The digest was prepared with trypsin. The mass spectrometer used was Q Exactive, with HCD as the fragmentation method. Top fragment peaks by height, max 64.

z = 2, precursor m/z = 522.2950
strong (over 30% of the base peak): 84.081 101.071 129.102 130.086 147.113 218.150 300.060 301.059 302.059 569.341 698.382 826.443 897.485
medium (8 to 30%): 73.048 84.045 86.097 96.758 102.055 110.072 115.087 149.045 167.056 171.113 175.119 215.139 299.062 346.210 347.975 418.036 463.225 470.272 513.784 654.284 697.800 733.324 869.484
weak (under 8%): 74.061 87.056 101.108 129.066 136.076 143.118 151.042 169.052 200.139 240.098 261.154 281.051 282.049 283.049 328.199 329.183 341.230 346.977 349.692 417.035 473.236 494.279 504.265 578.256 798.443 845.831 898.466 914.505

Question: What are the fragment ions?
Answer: y1 (147.113), y2 (218.150), y3 (346.210), b3 (341.230), b4 (470.272), b5 (569.341), b6 (698.382), b6^2 (349.692), b7 (826.443), b8 (897.485), y1-H2O (129.102), y1-NH3 (130.086), y2-H2O (200.139), y3-H2O (328.199), y3-NH3 (329.183), y7-H2O (798.443), a8 (869.484), prec-NH3^2 (513.784), imm. E-H2O (84.045), imm. K-NH3 (84.081), imm. L/I (86.097), imm. Q (101.071), imm. K (101.108), imm. E (102.055)

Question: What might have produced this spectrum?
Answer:
* RALEVEQAK, near certain

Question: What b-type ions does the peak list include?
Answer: b3, b4, b5, b6, b7 and b8.

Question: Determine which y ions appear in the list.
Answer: y1, y2 and y3.